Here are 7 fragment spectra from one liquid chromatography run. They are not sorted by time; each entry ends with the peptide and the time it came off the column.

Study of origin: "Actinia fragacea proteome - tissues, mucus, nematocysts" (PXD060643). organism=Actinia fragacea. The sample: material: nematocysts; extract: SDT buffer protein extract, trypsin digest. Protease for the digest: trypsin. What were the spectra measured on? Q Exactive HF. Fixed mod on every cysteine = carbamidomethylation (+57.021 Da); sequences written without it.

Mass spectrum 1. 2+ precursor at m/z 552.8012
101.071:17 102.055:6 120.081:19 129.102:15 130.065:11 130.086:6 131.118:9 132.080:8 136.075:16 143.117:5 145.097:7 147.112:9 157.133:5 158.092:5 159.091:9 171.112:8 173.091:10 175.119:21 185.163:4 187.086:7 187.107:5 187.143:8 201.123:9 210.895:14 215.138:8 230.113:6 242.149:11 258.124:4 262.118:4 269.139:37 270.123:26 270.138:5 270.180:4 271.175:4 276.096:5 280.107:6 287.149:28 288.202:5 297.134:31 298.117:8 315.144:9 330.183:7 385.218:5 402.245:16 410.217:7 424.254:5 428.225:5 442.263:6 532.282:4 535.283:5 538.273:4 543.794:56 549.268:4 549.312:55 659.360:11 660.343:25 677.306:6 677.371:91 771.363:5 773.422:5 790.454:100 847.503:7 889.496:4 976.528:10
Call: QWIQFNLR
Confidence: confident
Annotated peaks:
101.071 17 a1
102.055 6 unknown
120.081 19 Imm-F
129.102 15 unknown
130.065 11 unknown
130.086 6 unknown
131.118 9 unknown
132.080 8 unknown
136.075 16 unknown
143.117 5 unknown
145.097 7 unknown
147.112 9 unknown
157.133 5 unknown
158.092 5 y1-NH3
159.091 9 Imm-W
171.112 8 unknown
173.091 10 unknown
175.119 21 y1
185.163 4 unknown
187.086 7 unknown
187.107 5 unknown
187.143 8 unknown
201.123 9 unknown
210.895 14 unknown
215.138 8 unknown
230.113 6 unknown
242.149 11 int. IQ
258.124 4 unknown
262.118 4 int. FN
269.139 37 unknown
270.123 26 unknown
270.138 5 unknown
270.180 4 unknown
271.175 4 y2-NH3
276.096 5 unknown
280.107 6 unknown
287.149 28 a2
288.202 5 y2
297.134 31 b2-H2O
298.117 8 b2-NH3
315.144 9 b2
330.183 7 unknown
385.218 5 y3-NH3
402.245 16 y3
410.217 7 b3-H2O
424.254 5 unknown
428.225 5 b3
442.263 6 unknown
532.282 4 y4-NH3
535.283 5 unknown
538.273 4 b4-H2O
543.794 56 p-H2O++
549.268 4 unknown
549.312 55 y4
659.360 11 unknown
660.343 25 y5-NH3
677.306 6 unknown
677.371 91 y5
771.363 5 unknown
773.422 5 y6-NH3
790.454 100 y6
847.503 7 unknown
889.496 4 unknown
976.528 10 y7
Retention time: 61.4 min

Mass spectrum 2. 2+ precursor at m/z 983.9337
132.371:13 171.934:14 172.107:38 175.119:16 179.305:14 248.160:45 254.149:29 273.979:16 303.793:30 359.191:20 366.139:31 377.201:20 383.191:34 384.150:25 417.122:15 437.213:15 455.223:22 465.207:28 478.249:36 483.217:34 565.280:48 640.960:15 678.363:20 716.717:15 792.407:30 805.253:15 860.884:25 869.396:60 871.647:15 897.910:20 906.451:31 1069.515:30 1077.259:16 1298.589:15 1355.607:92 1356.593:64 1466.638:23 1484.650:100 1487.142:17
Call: DGGPGVEGNDYNNLSTETK
Confidence: confident
Annotated peaks:
132.371 13 unknown
171.934 14 unknown
172.107 38 unknown
175.119 16 unknown
179.305 14 unknown
248.160 45 y2
254.149 29 int. PGV
273.979 16 unknown
303.793 30 unknown
359.191 20 y3-H2O
366.139 31 b5-H2O
377.201 20 y3
383.191 34 int. PGVE
384.150 25 b5
417.122 15 unknown
437.213 15 unknown
455.223 22 a6
465.207 28 b6-H2O
478.249 36 y4
483.217 34 b6
565.280 48 y5
640.960 15 unknown
678.363 20 y6
716.717 15 unknown
792.407 30 y7
805.253 15 unknown
860.884 25 y16-NH3++
869.396 60 y16++
871.647 15 unknown
897.910 20 y17++
906.451 31 y8
1069.515 30 y9
1077.259 16 unknown
1298.589 15 y11
1355.607 92 y12
1356.593 64 unknown
1466.638 23 y13-H2O
1484.650 100 y13
1487.142 17 unknown
Retention time: 36.1 min

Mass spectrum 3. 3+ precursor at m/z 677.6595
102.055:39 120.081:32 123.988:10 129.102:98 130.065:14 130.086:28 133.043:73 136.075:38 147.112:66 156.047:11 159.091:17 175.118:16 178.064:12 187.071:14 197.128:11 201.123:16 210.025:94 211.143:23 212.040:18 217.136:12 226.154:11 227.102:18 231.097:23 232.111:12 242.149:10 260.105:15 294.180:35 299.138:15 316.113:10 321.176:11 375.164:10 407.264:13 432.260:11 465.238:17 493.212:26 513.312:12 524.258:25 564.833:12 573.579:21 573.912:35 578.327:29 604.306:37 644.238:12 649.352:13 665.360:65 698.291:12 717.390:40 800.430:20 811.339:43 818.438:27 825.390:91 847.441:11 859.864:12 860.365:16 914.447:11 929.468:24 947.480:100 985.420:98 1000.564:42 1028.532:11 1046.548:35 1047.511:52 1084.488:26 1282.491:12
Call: KPYNTLTEVCCSGNLFK
Confidence: confident
Annotated peaks:
102.055 39 Imm-E
120.081 32 Imm-F
123.988 10 unknown
129.102 98 y1-H2O
130.065 14 unknown
130.086 28 y1-NH3
133.043 73 Imm-C(cam)
136.075 38 Imm-Y
147.112 66 y1
156.047 11 unknown
159.091 17 unknown
175.118 16 unknown
178.064 12 unknown
187.071 14 unknown
197.128 11 unknown
201.123 16 unknown
210.025 94 unknown
211.143 23 unknown
212.040 18 unknown
217.136 12 unknown
226.154 11 b2
227.102 18 unknown
231.097 23 int. TE
232.111 12 int. VC-CO
242.149 10 unknown
260.105 15 int. VC
294.180 35 y2
299.138 15 unknown
316.113 10 unknown
321.176 11 unknown
375.164 10 int. PYN
407.264 13 y3
432.260 11 unknown
465.238 17 b8-H2O++
493.212 26 y8++
513.312 12 unknown
524.258 25 unknown
564.833 12 unknown
573.579 21 unknown
573.912 35 unknown
578.327 29 y5
604.306 37 b5
644.238 12 unknown
649.352 13 unknown
665.360 65 y6
698.291 12 unknown
717.390 40 b6
800.430 20 b7-H2O
811.339 43 unknown
818.438 27 b7
825.390 91 y7
847.441 11 unknown
859.864 12 unknown
860.365 16 unknown
914.447 11 unknown
929.468 24 b8-H2O
947.480 100 b8
985.420 98 y8
1000.564 42 unknown
1028.532 11 b9-H2O
1046.548 35 b9
1047.511 52 unknown
1084.488 26 y9
1282.491 12 unknown
Retention time: 49.5 min

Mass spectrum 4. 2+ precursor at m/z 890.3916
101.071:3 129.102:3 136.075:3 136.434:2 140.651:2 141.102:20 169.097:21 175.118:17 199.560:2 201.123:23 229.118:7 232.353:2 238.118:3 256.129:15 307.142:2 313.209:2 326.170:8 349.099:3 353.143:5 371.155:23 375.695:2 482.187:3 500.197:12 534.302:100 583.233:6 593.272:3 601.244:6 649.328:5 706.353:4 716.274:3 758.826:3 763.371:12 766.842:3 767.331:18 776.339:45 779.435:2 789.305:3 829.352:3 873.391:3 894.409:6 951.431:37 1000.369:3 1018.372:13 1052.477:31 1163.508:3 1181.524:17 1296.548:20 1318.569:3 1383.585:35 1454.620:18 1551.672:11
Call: DLPASDETGMNDPYVR
Confidence: fairly confident
Annotated peaks:
101.071 3 unknown
129.102 3 unknown
136.075 3 Imm-Y
136.434 2 unknown
140.651 2 unknown
141.102 20 int. PA-CO
169.097 21 int. PA
175.118 17 y1
199.560 2 unknown
201.123 23 a2
229.118 7 b2
232.353 2 unknown
238.118 3 int. PAS-H2O
256.129 15 int. PAS
307.142 2 unknown
313.209 2 unknown
326.170 8 b3
349.099 3 unknown
353.143 5 unknown
371.155 23 int. PASD
375.695 2 unknown
482.187 3 unknown
500.197 12 int. PASDE
534.302 100 y4
583.233 6 unknown
593.272 3 unknown
601.244 6 int. PASDET
649.328 5 y5
706.353 4 unknown
716.274 3 unknown
758.826 3 unknown
763.371 12 y6
766.842 3 unknown
767.331 18 y14-H2O++
776.339 45 y14++
779.435 2 unknown
789.305 3 unknown
829.352 3 b8
873.391 3 unknown
894.409 6 y7
951.431 37 y8
1000.369 3 unknown
1018.372 13 unknown
1052.477 31 y9
1163.508 3 y10-H2O
1181.524 17 y10
1296.548 20 y11
1318.569 3 unknown
1383.585 35 y12
1454.620 18 y13
1551.672 11 y14
Retention time: 47.1 min

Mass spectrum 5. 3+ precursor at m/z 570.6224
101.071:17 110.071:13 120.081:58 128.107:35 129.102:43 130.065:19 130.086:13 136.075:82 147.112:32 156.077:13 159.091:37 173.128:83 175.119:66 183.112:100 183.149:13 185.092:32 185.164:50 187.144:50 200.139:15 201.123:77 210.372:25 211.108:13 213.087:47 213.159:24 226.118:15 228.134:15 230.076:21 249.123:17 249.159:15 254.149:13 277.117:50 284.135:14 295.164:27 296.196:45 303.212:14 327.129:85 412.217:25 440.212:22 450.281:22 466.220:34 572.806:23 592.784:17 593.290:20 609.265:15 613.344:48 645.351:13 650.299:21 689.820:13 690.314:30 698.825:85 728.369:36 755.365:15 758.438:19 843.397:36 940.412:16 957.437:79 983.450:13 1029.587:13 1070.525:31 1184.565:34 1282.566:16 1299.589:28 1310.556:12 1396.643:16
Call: VTLPDNLNDDYFKR
Confidence: confident
Annotated peaks:
101.071 17 unknown
110.071 13 unknown
120.081 58 Imm-F
128.107 35 unknown
129.102 43 unknown
130.065 19 unknown
130.086 13 unknown
136.075 82 Imm-Y
147.112 32 unknown
156.077 13 unknown
159.091 37 unknown
173.128 83 a2
175.119 66 y1
183.112 100 b2-H2O
183.149 13 unknown
185.092 32 int. PD-CO
185.164 50 unknown
187.144 50 unknown
200.139 15 int. NL-CO
201.123 77 b2
210.372 25 unknown
211.108 13 unknown
213.087 47 int. PD
213.159 24 unknown
226.118 15 unknown
228.134 15 int. NL
230.076 21 int. DN
249.123 17 unknown
249.159 15 unknown
254.149 13 unknown
277.117 50 unknown
284.135 14 unknown
295.164 27 unknown
296.196 45 b3-H2O
303.212 14 y2
327.129 85 int. PDN
412.217 25 unknown
440.212 22 int. LPDN
450.281 22 y3
466.220 34 y11+++
572.806 23 unknown
592.784 17 y9++
593.290 20 y9++ 13C
609.265 15 unknown
613.344 48 y4
645.351 13 unknown
650.299 21 y10++
689.820 13 y11-H2O++
690.314 30 y11-NH3++
698.825 85 y11++
728.369 36 y5
755.365 15 y12++
758.438 19 unknown
843.397 36 y6
940.412 16 y7-NH3
957.437 79 y7
983.450 13 unknown
1029.587 13 unknown
1070.525 31 y8
1184.565 34 y9
1282.566 16 y10-NH3
1299.589 28 y10
1310.556 12 unknown
1396.643 16 y11
Retention time: 52.0 min

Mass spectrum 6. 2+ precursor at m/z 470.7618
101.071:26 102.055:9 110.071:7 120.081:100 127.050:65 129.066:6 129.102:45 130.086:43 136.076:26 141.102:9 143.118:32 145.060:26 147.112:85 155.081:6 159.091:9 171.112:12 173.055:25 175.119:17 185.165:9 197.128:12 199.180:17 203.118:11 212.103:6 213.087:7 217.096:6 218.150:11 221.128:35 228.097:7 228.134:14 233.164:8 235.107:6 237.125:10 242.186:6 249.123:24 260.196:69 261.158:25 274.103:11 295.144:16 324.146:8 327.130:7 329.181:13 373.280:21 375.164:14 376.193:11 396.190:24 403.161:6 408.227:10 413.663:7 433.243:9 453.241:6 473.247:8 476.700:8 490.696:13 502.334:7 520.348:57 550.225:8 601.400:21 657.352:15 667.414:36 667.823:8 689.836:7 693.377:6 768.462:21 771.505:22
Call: GDTFFIIK
Confidence: confident
Annotated peaks:
101.071 26 unknown
102.055 9 unknown
110.071 7 unknown
120.081 100 Imm-F
127.050 65 unknown
129.066 6 unknown
129.102 45 y1-H2O
130.086 43 y1-NH3
136.076 26 unknown
141.102 9 unknown
143.118 32 unknown
145.060 26 a2
147.112 85 y1
155.081 6 unknown
159.091 9 unknown
171.112 12 unknown
173.055 25 b2
175.119 17 unknown
185.165 9 unknown
197.128 12 unknown
199.180 17 unknown
203.118 11 unknown
212.103 6 unknown
213.087 7 unknown
217.096 6 unknown
218.150 11 unknown
221.128 35 int. TF-CO
228.097 7 unknown
228.134 14 unknown
233.164 8 int. FI-CO
235.107 6 unknown
237.125 10 unknown
242.186 6 y2-H2O
249.123 24 int. TF
260.196 69 y2
261.158 25 int. FI
274.103 11 b3
295.144 16 int. FF
324.146 8 unknown
327.130 7 unknown
329.181 13 unknown
373.280 21 y3
375.164 14 unknown
376.193 11 unknown
396.190 24 int. TFF
403.161 6 b4-H2O
408.227 10 int. FFI
413.663 7 unknown
433.243 9 y7-H2O++
453.241 6 unknown
473.247 8 unknown
476.700 8 unknown
490.696 13 unknown
502.334 7 y4-H2O
520.348 57 y4
550.225 8 b5-H2O
601.400 21 unknown
657.352 15 unknown
667.414 36 y5
667.823 8 unknown
689.836 7 unknown
693.377 6 unknown
768.462 21 y6
771.505 22 unknown
Retention time: 57.7 min

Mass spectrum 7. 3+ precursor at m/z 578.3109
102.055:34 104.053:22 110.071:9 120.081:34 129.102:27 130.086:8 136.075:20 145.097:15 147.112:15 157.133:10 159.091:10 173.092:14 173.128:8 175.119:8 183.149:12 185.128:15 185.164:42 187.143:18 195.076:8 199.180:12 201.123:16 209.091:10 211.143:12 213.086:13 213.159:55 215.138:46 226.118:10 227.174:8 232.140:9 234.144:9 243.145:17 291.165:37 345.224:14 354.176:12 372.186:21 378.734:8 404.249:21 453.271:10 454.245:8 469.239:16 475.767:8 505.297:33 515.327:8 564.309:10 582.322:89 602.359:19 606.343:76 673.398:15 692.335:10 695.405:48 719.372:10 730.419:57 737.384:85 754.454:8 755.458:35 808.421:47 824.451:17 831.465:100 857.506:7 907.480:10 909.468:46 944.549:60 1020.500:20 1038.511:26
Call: NKEPLIETAMTTLGSK
Confidence: confident
Annotated peaks:
102.055 34 Imm-E
104.053 22 Imm-M
110.071 9 unknown
120.081 34 unknown
129.102 27 y1-H2O
130.086 8 y1-NH3
136.075 20 unknown
145.097 15 int. TA-CO
147.112 15 y1
157.133 10 unknown
159.091 10 unknown
173.092 14 int. TA
173.128 8 unknown
175.119 8 unknown
183.149 12 int. PL-CO
185.128 15 unknown
185.164 42 unknown
187.143 18 int. TL-CO
195.076 8 unknown
199.180 12 int. LI-CO
201.123 16 unknown
209.091 10 unknown
211.143 12 int. PL
213.086 13 unknown
213.159 55 unknown
215.138 46 int. TL
226.118 10 b2-NH3
227.174 8 int. LI
232.140 9 unknown
234.144 9 y2
243.145 17 b2
291.165 37 y3
345.224 14 unknown
354.176 12 b3-H2O
372.186 21 b3
378.734 8 unknown
404.249 21 y4
453.271 10 int. EPLI
454.245 8 b8-H2O++
469.239 16 b4
475.767 8 unknown
505.297 33 y5
515.327 8 unknown
564.309 10 b5-H2O
582.322 89 b5
602.359 19 unknown
606.343 76 y6
673.398 15 unknown
692.335 10 unknown
695.405 48 b6
719.372 10 y7-H2O
730.419 57 unknown
737.384 85 y7
754.454 8 unknown
755.458 35 unknown
808.421 47 y8
824.451 17 b7
831.465 100 unknown
857.506 7 unknown
907.480 10 b8-H2O
909.468 46 y9
944.549 60 unknown
1020.500 20 y10-H2O
1038.511 26 y10
Retention time: 55.4 min